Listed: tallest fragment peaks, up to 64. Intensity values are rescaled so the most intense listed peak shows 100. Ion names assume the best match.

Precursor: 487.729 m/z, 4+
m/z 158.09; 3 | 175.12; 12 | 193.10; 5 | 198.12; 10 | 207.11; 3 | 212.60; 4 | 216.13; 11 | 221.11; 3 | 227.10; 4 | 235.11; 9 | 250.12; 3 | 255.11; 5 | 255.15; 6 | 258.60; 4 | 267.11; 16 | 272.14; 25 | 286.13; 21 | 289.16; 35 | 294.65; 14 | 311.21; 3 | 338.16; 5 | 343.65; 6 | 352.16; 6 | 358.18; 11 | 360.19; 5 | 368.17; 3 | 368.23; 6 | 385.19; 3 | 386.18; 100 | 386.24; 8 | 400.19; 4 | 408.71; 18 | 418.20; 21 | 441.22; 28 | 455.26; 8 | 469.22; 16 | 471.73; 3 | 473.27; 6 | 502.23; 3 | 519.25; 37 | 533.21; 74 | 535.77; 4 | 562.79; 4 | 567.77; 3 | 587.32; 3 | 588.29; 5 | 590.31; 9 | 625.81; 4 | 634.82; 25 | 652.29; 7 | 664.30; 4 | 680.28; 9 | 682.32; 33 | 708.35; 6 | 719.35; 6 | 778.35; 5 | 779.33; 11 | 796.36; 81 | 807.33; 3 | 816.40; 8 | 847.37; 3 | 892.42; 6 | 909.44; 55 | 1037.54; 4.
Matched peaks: 175.12 y1, 289.16 y2, 418.20 y3, 519.25 y4, 682.32 y5, 796.36 y6, 909.44 y7, 1037.54 y8, 562.79 y9^2+, 634.82 y11^2+, 708.35 y12^2+, 272.14 b2, 386.18 b3, 533.21 b4, 267.11 b4^2+, 680.28 b5, 158.09 y1-17, 400.19 y3-18, 502.23 y4-17, 664.30 y5-18, 778.35 y6-18, 779.33 y6-17, 892.42 y7-17, 625.81 y11-18^2+, 255.11 b2-17, 368.17 b3-18, 469.22 b4-64, 258.60 b4-17^2+, 847.37 b8-64, 567.77 b10-18^2+, 358.18 a3, 652.29 a5, 471.73 prec-64^4+, 198.12 int. SK-18, 216.13 int. SK, 360.19 int. SGSK, 386.24 int. GSKI
Putative peptide: RDNM[+15.9949]FSGSKINYTENR (confident, 99%)
Modifications: oxidation on M4
Elemental formula: C80H126N26O29S
Explained intensity: 77%
Bonds covered: 13 of 15
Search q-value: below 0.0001
Source protein: Glucose-6-phosphate isomerase (Gpi, P06745)
Position in protein: 81-96
Measured neutral mass: 1946.887 Da
Order taken from the database: R1-D2, S6-G7

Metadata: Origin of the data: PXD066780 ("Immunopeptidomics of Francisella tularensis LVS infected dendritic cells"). The study identifies MHC class II peptides from Francisella tularensis presented by mouse bone marrow-derived dendritic cells infected with the LVS strain or its dsbA deletion mutant, with lipopolysaccharide-stimulated uninfected cells as controls. It also compares the proteomes of in vitro cultured LVS and LVS dsbA mutant bacteria by label-free quantitation. The peptides went into the measurement without being digested by a protease. What were the spectra measured on? Q Exactive.